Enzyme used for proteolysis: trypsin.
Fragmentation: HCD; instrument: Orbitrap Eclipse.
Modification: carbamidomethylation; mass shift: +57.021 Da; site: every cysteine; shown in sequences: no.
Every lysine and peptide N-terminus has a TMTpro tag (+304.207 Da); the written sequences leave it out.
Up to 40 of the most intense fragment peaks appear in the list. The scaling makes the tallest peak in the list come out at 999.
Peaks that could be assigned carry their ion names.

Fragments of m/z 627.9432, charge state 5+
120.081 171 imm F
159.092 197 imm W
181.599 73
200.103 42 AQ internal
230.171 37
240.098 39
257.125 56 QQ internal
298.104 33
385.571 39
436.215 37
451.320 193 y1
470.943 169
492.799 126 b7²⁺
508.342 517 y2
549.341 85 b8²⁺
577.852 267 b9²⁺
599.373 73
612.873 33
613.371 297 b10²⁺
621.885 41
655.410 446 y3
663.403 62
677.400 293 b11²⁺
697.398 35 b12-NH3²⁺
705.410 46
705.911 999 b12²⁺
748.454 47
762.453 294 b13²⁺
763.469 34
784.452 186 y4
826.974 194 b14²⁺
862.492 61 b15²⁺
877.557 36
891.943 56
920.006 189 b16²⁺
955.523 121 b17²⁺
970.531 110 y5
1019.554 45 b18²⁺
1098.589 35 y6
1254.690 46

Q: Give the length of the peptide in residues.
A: The peptide has 24 residues.

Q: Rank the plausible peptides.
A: AVGRPAQLGAQGLEADAQQWEFGK - 99%